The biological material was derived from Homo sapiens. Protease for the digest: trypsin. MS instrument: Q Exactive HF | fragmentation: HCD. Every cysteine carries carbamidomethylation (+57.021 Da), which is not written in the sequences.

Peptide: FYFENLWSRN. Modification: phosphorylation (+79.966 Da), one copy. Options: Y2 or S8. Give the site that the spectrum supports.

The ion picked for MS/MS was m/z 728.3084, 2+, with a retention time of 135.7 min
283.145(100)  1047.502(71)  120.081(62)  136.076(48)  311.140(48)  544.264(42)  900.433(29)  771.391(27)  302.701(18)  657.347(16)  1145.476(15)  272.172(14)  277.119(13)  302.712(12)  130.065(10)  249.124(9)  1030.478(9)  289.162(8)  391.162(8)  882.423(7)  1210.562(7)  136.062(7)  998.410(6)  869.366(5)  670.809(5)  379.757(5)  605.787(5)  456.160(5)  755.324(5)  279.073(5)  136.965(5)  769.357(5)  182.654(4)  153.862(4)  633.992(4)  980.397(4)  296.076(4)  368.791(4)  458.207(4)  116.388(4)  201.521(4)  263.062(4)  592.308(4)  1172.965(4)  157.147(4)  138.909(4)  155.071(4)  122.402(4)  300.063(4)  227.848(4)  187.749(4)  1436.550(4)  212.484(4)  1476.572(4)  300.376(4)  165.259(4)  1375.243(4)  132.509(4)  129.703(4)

Result: site S8, FYFENLWS[+79.9663]RN. Looking at b2 at 311.140, y7 at 998.410 and y8 at 1145.476, the match is with S8, not with Y2.

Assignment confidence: 99%
Identified fragments: immonium F = 120.08 | immonium Y = 136.08 | int. FE-CO = 249.12 | int. FE = 277.12 | a2 = 283.15 | y2 = 289.16 | b2 = 311.14 | int. FEN = 391.16 | y3 = 456.16 | b3 = 458.21 | y4-H3PO4 = 544.26 | y9-H3PO4^2 = 605.79 | y5-H3PO4 = 657.35 | y5 = 755.32 | y6-H3PO4 = 771.39 | y6 = 869.37 | y7-H3PO4 = 900.43 | y7-H2O = 980.40 | y7 = 998.41 | y8-H3PO4 = 1047.50 | y8 = 1145.48 | y9-H3PO4 = 1210.56